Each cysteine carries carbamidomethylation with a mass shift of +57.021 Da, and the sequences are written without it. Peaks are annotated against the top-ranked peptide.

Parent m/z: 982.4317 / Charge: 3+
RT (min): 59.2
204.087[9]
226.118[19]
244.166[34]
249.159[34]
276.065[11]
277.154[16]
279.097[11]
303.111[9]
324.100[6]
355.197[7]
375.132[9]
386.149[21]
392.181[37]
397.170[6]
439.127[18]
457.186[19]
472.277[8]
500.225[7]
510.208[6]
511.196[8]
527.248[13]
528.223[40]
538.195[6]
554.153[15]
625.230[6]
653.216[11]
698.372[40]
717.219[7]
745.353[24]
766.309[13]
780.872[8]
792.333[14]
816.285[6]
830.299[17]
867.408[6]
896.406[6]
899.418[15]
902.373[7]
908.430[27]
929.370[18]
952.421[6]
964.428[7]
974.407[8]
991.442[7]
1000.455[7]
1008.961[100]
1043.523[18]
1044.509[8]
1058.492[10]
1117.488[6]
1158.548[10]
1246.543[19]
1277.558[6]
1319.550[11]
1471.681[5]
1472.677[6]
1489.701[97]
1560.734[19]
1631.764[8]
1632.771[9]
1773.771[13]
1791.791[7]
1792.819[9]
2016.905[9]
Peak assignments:
1008.961 y18++
1489.701 y13+
698.372 y6+
528.223 internal PQCAA
392.181 b3+
244.166 y2+
249.159 a2+
745.353 y13++
386.149 internal PQC
226.118 internal PQ
457.186 internal PQCA
1560.734 y14+
929.370 b7+
439.127 internal DYC
1043.523 y9+
830.299 b6+
277.154 b2+
554.153 internal DYCD
276.065 internal CD
279.097 internal YD
1058.492 y19++
1158.548 y10+
375.132 internal CDV
2016.905 y18+
1632.771 y15+ iso1
303.111 internal CAA
780.872 y14++
472.277 y4+
1631.764 y15+
1000.455 y18-NH3++
1791.791 y16+
355.197 y3-H2O+
896.406 y16++
1472.677 y13-NH3+
324.100 internal YC
1277.558 y22++
538.195 internal YCDV
1471.681 y13-H2O+
Shortlist:
1) LYDYCDVPQCAAPSFDCGKPQ[Deamidated]VEPK, 0.98
Molecular formula: C128H189N31O43S3
Theoretical neutral mass: 2944.2718 Da
Precursor error: +0.5 ppm
Bonds covered: 13 of 24
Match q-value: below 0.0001
Protein match: Plasminogen (PLG, P00747)
Position in protein: 551-575
Organism: Homo sapiens
Observed mass: 2944.273 Da

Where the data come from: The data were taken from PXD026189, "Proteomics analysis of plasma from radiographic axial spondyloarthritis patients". Sampled organism(s): Homo sapiens. Conditions of this sample: material: depleted plasma; treatment: adalimumab; clinical group: axial spondyloarthritis, responder. Proteins were proteolysed with trypsin. The mass spectrometer was Q Exactive HF.